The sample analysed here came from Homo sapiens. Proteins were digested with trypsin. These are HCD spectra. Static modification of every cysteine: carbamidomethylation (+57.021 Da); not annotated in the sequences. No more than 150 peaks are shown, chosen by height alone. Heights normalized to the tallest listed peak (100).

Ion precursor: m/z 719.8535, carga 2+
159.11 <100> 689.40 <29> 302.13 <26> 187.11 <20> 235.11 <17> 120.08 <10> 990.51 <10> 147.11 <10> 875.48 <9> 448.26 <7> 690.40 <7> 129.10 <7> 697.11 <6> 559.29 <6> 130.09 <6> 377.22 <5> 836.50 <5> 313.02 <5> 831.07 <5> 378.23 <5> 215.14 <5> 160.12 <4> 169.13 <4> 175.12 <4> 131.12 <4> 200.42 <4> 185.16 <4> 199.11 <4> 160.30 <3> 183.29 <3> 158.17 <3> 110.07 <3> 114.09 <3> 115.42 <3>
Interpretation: SVDFN[+0.9840]WLQAMVK
Posterior probability: 0.99
Elemental formula: C66H99N15O19S
Calculated monoisotopic mass: 1437.6962 Da
Precursor mass error: -2.6 ppm
Explained intensity: 75%
Order not shown by the fragments: S1-V2, L7-Q8, M10-V11
Fragment assignments: 120.08: F immonium, 129.10: y1-18, 130.09: y1-17, 147.11: y1, 159.11: a2, 160.12: a2 iso1, 187.11: b2, 302.13: b3, 377.22: y3, 448.26: y4, 559.29: y5-17, 689.40: y6, 690.40: y6 iso1, 875.48: y7, 990.51: y8